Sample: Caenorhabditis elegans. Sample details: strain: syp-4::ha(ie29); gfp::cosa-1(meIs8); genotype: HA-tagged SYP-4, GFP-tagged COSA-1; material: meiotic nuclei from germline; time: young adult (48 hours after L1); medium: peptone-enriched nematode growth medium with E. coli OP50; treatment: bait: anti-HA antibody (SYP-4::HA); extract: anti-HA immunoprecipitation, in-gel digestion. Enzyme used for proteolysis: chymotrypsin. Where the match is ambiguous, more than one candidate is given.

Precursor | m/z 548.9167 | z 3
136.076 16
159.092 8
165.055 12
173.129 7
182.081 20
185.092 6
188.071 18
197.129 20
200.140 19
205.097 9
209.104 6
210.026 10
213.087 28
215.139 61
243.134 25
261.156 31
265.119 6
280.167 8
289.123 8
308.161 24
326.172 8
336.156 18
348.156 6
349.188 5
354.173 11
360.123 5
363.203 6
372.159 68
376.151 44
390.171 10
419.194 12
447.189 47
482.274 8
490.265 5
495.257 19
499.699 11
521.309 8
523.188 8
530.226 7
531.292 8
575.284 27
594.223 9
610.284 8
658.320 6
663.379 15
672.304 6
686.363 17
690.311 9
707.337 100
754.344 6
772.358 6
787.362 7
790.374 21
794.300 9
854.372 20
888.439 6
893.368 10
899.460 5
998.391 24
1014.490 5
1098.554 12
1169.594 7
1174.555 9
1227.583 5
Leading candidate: AAKGEQKADSGMAAM(+15.99)Y (70%); else AAKGEQKADSGM(+15.99)AAMY (15%)
Too few site-determining ions to place the modification firmly.
Organism: Caenorhabditis elegans; Observed mass: 1643.728 Da
Peak assignments, assuming the first:
- y1, 182.081
- y3-64, 336.156
- imm. Y, 136.076
- b12, 1174.555
- y15^2, 787.362
- y2-64, 265.119
- b9, 899.460
- b13-18, 1227.583